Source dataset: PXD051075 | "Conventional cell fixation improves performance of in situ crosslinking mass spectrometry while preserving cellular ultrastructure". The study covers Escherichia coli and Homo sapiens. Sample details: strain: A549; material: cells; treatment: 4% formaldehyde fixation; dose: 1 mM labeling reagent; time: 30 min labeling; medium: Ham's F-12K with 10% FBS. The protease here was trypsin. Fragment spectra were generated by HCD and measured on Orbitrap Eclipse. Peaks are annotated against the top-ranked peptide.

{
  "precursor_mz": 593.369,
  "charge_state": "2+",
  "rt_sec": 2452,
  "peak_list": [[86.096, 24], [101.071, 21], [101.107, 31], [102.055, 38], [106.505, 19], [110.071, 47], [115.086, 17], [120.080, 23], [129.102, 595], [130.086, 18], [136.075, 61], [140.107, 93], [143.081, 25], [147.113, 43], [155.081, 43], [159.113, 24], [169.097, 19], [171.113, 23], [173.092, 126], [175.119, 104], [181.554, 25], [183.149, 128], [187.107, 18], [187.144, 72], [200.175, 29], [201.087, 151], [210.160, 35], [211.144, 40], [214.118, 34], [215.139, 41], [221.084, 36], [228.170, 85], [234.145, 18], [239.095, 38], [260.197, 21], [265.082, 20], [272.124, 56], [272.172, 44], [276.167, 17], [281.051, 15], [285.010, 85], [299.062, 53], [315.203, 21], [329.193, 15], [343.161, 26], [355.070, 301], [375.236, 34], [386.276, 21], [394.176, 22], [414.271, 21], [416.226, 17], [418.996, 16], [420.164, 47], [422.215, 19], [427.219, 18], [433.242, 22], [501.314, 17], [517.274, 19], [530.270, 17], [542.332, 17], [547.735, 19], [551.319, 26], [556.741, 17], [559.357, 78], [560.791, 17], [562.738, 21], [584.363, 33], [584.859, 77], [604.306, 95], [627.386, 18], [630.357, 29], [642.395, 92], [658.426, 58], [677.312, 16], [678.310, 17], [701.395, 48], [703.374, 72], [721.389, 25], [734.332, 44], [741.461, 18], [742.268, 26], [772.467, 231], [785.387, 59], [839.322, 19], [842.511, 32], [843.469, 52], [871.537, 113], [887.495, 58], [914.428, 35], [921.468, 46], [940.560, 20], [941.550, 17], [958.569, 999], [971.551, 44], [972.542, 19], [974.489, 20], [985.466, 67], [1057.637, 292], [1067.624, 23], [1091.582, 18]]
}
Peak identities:
101.107,a1
175.119,y1
200.175,a2
210.160,b2-H2O
211.144,b2-NH3
228.170,b2
315.203,b3
375.236,y3
386.276,a4
414.271,b4
542.332,y4-NH3
559.357,y4
584.363,parent-H2O^2
584.859,parent-NH3^2
627.386,b6
658.426,y5
772.467,y6
871.537,y7
940.560,y8-H2O
941.550,y8-NH3
958.569,y8
1057.637,y9
What it could be:
#1 KVSVNVK(+56.03)TVR [good, 90%]
PTMs: propionylation on K7
Chemical formula: C52H96N16O15
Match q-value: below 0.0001
Neutral mass: 1184.723 Da